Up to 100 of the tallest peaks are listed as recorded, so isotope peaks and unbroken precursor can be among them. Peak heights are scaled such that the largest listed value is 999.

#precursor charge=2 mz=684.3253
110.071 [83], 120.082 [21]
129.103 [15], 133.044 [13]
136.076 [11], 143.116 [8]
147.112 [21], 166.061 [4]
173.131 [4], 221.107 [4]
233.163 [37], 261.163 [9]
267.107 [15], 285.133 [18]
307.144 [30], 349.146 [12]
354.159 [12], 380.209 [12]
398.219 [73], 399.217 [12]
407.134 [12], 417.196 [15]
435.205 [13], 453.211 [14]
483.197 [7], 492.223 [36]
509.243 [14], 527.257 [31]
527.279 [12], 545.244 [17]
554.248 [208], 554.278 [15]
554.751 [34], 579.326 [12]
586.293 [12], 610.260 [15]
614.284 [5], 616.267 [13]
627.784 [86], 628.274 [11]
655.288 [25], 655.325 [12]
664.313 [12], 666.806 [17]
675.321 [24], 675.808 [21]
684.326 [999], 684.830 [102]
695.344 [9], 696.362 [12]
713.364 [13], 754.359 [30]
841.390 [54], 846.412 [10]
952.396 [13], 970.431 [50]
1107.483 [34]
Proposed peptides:
1) IFHESVYGQC[Carbamidomethyl]K, probability 0.99
Modifications: carbamidomethylation on C10; Chemical formula: C61H90N16O18S; Mass error: +1.5 ppm; Matched intensity: 89%; Backbone bonds with an ion: 10 of 10; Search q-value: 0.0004; Measured neutral mass: 1366.636 Da
What each peak is:
- parent^2+, 684.33
- y9^2+, 554.25
- parent^2+ isotope, 684.83
- y10^2+, 627.78
- immonium H, 110.07
- b3, 398.22
- y7, 841.39
- y8, 970.43
- a2, 233.16
- y4, 492.22
- y9^2+ isotope, 554.75
- y9, 1107.48
- b4, 527.26
- y2, 307.14
- y6, 754.36
- y5, 655.29
- parent-H2O^2+, 675.32
- immonium F, 120.08
- y1, 147.11
- parent-NH3^2+, 675.81
- int FH, 285.13
- y9-H2O^2+, 545.24
- y1-H2O, 129.10
- int HE, 267.11
- int HESV, 453.21
- b4-H2O, 509.24
- immonium C(cam), 133.04
- y3, 435.21
- b6, 713.36
- b3-H2O, 380.21
- immonium Y, 136.08
- b6-H2O, 695.34
- b2, 261.16
- b5, 614.28

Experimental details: The digesting enzyme was trypsin.